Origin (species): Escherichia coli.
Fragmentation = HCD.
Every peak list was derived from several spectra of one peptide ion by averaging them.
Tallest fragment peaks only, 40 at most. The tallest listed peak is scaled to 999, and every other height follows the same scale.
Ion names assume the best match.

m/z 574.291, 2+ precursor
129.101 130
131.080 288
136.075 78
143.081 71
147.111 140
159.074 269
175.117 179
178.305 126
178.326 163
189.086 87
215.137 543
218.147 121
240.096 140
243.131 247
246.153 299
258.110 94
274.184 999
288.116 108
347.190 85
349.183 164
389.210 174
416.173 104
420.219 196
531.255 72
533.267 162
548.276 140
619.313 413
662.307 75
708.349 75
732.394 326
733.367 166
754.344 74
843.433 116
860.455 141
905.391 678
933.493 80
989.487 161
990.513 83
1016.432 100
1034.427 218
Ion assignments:
| m/z | ion |
|---|---|
| 129.101 | y1-H2O |
| 131.080 | a2 |
| 147.111 | y1 |
| 159.074 | b2 |
| 288.116 | b3 |
| 349.183 | y2 |
| 416.173 | b4 |
| 420.219 | y3 |
| 531.255 | y4-NH3 |
| 548.276 | y4 |
| 619.313 | y5 |
| 732.394 | y6 |
| 843.433 | y7-NH3 |
| 860.455 | y7 |
| 989.487 | y8 |
Possible sequences:
1. SAEQLAQAW(ox)K (prob. 0.99)
Molecular formula: C50H78N14O17; Monoisotopic mass: 1146.5669 Da; Protein match: Formate-dependent phosphoribosylglycinamide formyltransferase (purT, P33221); Position in protein: 170-179; Stretches of unproven order: S1-A2